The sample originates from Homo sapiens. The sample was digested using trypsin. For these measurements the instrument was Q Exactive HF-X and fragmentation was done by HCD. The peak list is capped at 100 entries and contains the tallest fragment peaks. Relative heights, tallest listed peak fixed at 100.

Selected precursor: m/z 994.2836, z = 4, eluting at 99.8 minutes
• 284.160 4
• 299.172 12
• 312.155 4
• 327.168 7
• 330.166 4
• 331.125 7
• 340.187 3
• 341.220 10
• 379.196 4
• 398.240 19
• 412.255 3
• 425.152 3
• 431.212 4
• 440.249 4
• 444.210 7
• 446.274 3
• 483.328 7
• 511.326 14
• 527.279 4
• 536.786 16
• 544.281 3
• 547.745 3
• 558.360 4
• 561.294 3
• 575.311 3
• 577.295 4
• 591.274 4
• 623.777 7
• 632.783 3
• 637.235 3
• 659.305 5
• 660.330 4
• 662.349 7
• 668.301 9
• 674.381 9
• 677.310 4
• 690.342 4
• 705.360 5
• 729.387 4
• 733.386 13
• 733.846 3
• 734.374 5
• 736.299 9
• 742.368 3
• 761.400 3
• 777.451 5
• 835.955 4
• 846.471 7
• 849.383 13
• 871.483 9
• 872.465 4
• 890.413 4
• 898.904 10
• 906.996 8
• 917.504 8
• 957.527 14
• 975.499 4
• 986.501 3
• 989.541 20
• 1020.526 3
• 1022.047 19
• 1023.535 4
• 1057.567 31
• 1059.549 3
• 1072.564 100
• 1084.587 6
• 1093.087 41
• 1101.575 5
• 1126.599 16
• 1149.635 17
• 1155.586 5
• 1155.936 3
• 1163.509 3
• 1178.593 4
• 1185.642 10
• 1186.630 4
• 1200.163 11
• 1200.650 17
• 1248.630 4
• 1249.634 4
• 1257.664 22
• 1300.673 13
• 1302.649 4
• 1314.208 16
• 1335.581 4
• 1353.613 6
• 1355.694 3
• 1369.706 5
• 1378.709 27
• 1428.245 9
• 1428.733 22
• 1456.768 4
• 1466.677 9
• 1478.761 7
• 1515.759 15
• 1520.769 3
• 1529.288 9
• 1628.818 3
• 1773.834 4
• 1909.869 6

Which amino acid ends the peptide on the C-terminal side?
Arginine (R)

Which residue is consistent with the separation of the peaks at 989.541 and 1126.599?
A difference of 137.058 is observed; it matches histidine (H), residue mass 137.059.

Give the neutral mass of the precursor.
Take the m/z, subtract 1.00728, multiply what remains by 4, and you get 3973.105 Da.

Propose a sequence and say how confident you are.
VIQGLYSGVTTVELDTLAAETAATLTTKHPDYAILAAR
Conf.: confident, 99%

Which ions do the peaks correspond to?
299.172 (int(IQG)), 312.155 (int(TVE-H2O)), 330.166 (int(TVE)), 341.220 (b3+), 398.240 (b4+), 412.255 (int(IQGL)), 431.212 (int(TTVE)), 483.328 (a5+), 511.326 (b5+), 674.381 (b6+), 777.451 (y7+), 835.955 (y15++), 871.483 (y16++), 906.996 (y17++), 917.504 (b9+), 957.527 (y18++), 989.541 (y9+), 1022.047 (y19++), 1057.567 (y20++), 1084.587 (y21-NH3++), 1093.087 (y21++), 1101.575 (b11-H2O+), 1126.599 (y10+), 1149.635 (y22++), 1200.163 (y23++), 1200.650 (b12-H2O+), 1257.664 (y24++), 1314.208 (y25++), 1369.706 (y26-H2O++), 1378.709 (y26++), 1428.245 (y27++), 1456.768 (y13+), 1478.761 (y28++), 1520.769 (y29-NH3++), 1529.288 (y29++)

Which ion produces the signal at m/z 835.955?
Assignment for m/z 835.955: y15++, i.e. the last 15 residues (TLTTKHPDYAILAAR), charge 2+.

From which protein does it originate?
Ribonucleoside-diphosphate reductase large subunit (RRM1, P23921), residues 43 to 80.

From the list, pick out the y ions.
y7, y9, y10, y13, y15, y16, y17, y18, y19, y20, y21, y22, y23, y24, y25, y26, y27, y28 and y29.

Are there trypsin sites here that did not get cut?
Yes; the enzyme missed 1, after K28.